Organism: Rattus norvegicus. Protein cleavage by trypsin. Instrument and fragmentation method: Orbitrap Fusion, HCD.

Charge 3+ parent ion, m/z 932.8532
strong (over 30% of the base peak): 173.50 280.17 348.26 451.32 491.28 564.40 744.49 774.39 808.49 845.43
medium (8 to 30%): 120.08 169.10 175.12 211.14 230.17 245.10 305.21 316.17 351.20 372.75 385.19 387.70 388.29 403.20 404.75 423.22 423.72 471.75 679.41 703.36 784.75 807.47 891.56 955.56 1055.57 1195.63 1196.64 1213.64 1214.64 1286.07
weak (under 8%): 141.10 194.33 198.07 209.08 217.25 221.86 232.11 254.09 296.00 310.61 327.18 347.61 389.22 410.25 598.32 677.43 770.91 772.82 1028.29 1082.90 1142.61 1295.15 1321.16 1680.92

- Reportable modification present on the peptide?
  Yes, namely a TMTpro tag on the N-terminus, oxidation on M19 and a TMTpro tag on K21.

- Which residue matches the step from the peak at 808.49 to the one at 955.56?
  Observed 147.07, residue mass 147.07, matched to phenylalanine (F).

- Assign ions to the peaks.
  451.32 -> y1 +K[TMTpro], 564.40 -> y2 +L, 808.49 -> y4 +PM[Oxidation], 404.75 -> y4²⁺, 955.56 -> y5 +F, 491.28 -> b2 +[TMTpro]-GE, 703.36 -> b4 +PD, 774.39 -> b5 +A, 845.43 -> b6 +A, 1055.57 -> b8 +PL, 1142.61 -> b9 +S, 1213.64 -> b10 +A, 744.49 -> y4-CH4SO, 372.75 -> y4-CH4SO²⁺, 891.56 -> y5-CH4SO, 1195.63 -> b10-H2O, 316.17 -> internal-PAF, 403.20 -> internal-PAFS, 120.08 -> imm. F, 305.21 -> intact tag, 1196.64 -> b10-H2O+i

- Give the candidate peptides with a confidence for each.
  [TMTpro]-GEPDAAPLSAPAFSLIFPM[Oxidation]LK[TMTpro]
Probability correct: 99%

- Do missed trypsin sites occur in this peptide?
  No missed cleavages.

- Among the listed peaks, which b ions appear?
  b2, b4, b5, b6, b8, b9 and b10.

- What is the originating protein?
  Stalled ribosome sensor GCN1 (Gcn1, F1LRI5), residues 966 to 986 (shared; other genes: 1).

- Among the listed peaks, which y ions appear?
  y1, y2, y4 and y5.